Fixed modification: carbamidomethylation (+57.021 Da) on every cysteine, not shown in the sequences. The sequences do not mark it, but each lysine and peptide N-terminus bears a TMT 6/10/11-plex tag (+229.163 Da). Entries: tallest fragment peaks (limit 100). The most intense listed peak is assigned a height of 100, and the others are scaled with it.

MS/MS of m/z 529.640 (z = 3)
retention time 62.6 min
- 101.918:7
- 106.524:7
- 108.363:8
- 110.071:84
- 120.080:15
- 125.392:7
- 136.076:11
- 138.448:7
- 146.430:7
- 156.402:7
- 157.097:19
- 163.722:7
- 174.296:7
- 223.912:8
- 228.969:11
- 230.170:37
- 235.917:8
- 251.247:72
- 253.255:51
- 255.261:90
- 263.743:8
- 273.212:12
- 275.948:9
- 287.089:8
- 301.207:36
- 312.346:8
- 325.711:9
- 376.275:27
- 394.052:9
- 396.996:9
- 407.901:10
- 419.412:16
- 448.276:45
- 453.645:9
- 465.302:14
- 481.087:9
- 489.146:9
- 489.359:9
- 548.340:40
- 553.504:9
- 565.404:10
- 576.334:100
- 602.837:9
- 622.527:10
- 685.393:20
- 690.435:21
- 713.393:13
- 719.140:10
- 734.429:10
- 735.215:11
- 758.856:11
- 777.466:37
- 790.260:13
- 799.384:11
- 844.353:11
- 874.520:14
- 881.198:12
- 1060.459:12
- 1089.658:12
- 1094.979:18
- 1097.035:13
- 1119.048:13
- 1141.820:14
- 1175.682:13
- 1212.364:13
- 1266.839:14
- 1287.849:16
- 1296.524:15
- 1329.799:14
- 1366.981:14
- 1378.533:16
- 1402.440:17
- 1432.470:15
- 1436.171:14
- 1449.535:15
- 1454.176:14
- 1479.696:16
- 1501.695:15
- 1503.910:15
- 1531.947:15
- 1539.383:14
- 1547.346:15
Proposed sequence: AFQHPSSNIK
Probability correct: 99%
Modifications: only the fixed ones
Calculated monoisotopic mass: 1585.8982 Da
Matched intensity: 35%
Cleavages seen: 8 of 9
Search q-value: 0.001
Source protein: Endonuclease/exonuclease/phosphatase domain-containing protein (MGAL_10B017030, A0A8B6C964)
Residues: 912-921
Peaks accounted for:
| m/z | ion |
|---|---|
| 110.071 | imm H |
| 120.080 | imm F |
| 230.170 | whole tag |
| 273.212 | a1 |
| 301.207 | b1 |
| 376.275 | y1 |
| 448.276 | b2 |
| 489.359 | y2 |
| 548.340 | a3 |
| 576.334 | b3 |
| 685.393 | a4 |
| 690.435 | y4 |
| 713.393 | b4 |
| 777.466 | y5 |
| 874.520 | y6 |

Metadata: The biological source of the sample is Mytilus galloprovincialis. Conditions of this sample: run type: fraction series; material: hemocytes; tmt mix: 5 control and 5 Vibrio splendidus infected pools; fraction: high pH fraction 8. The peptides result from digestion with trypsin. Spectra from LTQ Orbitrap Elite.